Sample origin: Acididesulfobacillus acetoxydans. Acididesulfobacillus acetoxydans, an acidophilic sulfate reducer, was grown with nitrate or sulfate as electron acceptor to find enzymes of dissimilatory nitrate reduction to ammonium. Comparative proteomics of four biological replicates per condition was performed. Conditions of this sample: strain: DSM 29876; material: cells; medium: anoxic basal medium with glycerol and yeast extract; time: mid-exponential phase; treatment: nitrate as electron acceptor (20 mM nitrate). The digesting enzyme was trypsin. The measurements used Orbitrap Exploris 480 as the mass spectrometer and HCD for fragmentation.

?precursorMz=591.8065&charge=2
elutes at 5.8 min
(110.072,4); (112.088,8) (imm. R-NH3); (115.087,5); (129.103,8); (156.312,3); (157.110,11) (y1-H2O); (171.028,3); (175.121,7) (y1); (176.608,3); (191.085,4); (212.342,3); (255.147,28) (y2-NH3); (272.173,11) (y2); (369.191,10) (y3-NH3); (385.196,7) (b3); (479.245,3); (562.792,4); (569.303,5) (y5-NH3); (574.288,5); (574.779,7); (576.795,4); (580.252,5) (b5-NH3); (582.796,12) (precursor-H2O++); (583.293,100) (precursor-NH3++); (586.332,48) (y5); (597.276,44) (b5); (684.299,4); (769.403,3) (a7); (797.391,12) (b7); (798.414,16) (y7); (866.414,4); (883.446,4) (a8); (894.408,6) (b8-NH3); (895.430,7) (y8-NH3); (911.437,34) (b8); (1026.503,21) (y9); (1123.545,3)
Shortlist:
1. RNNPDSLNPR (confident, 99%)
Mods: none | Chemical formula: C47H79N19O17 | Theoretical neutral mass: 1181.5901 Da | Precursor mass error: +7.0 ppm | Cleavages seen: 6 of 9 | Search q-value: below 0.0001 | Protein: Branched-chain-amino-acid aminotransferase (ilvE, A0A8S0WG78) | Protein positions: 140-149 | Residues the ladder does not order: P4-D5, S6-L7